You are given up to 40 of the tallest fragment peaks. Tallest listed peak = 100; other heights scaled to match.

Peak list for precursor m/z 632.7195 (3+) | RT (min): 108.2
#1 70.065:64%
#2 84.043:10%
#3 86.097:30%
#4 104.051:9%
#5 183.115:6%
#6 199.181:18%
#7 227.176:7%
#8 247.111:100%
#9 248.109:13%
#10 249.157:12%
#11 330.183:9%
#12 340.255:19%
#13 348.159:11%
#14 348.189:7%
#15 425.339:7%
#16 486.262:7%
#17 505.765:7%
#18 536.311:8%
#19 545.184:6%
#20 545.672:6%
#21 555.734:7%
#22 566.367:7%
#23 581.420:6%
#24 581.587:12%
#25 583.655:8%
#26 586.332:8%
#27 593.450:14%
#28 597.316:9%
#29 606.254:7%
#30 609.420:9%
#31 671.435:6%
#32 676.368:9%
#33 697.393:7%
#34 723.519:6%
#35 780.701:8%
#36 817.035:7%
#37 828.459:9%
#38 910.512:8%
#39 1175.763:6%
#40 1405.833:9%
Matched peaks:
247.111	y2
348.159	y3
227.176	b2
340.255	b3
199.181	a2
330.183	internal FVT-H2O
348.189	internal FVT
70.065	Imm-P
84.043	Imm-Q-NH3
86.097	Imm-L/I
104.051	Imm-M
Proposed sequence: LILLGVINKPLQFVTPM
Reliability: 70%
Lower-ranked matches: anything else (prob. 30%)

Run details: Organism(s): Morus alba. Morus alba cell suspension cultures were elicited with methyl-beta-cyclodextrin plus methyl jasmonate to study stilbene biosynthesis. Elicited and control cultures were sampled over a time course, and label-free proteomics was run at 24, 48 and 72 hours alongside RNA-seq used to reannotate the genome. Sample conditions: material: suspension culture cells; extract: total protein, phenol extraction, tryptic digest; time: 24 h. Digestion: trypsin. Peptides were fragmented with CID and the spectra were recorded on 6550 iFunnel Q-TOF LC/MS.